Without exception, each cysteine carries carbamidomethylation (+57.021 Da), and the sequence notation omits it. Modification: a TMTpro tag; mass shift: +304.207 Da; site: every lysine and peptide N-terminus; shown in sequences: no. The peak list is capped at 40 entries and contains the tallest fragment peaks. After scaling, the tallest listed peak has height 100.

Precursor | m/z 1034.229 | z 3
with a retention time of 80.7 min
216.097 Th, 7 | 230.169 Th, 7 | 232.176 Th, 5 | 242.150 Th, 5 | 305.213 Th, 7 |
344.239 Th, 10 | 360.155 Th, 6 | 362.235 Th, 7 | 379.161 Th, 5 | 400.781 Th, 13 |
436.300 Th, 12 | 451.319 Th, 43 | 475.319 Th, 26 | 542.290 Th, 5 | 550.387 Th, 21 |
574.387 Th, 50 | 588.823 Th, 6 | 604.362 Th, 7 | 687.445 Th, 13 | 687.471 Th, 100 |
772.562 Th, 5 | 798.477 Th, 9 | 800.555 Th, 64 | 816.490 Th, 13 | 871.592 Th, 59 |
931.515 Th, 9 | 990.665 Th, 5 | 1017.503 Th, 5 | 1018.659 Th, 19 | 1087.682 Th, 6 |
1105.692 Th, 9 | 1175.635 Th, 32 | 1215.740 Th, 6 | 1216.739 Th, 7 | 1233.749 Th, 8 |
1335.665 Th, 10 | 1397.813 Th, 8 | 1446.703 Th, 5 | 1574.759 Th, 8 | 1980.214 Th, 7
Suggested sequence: GLVLIAFSQYLQQCPFDEHVK
Probability correct: 99%
Mods: only the fixed ones | Calculated mass: 3099.6713 Da | Matched intensity: 87% | Protein match: Albumin (ALB, P02769) | Residues: 45-65 | Protein's organism: Bos taurus | Measured neutral mass: 3099.665 Da | Order taken from the database: Y10-Q13, P15-F16
Peak identities: 451.319 [y1 +K], 550.387 [y2 +V], 687.445 [y3 +H], 816.490 [y4 +E], 931.515 [y5 +D], 1175.635 [y7 +PF], 1335.665 [y8 +C], 362.235 [b1 +G], 475.319 [b2 +L], 574.387 [b3 +V], 687.471 [b4 +L], 800.555 [b5 +I], 871.592 [b6 +A], 1018.659 [b7 +F], 1105.692 [b8 +S], 1233.749 [b9 +Q], 798.477 [y4-18], 1446.703 [y9-17], 1574.759 [y10-17], 1087.682 [b8-18], 1215.740 [b9-18], 772.562 [a5], 990.665 [a7], 216.097 [SQ internal], 242.150 [LQ internal], 360.155 [PFD internal], 379.161 [SQY internal], 305.213 [cleaved tag], 1216.739 [b9-18 iso1]

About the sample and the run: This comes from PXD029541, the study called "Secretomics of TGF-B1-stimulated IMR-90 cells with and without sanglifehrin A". Sampled organism(s): Homo sapiens. Experimental condition: strain: IMR-90; material: lung fibroblast culture supernatant (secretome); method: TMT multiplexed, Orbitrap Fusion Lumos; extract: tryptic peptides. The digestion used trypsin.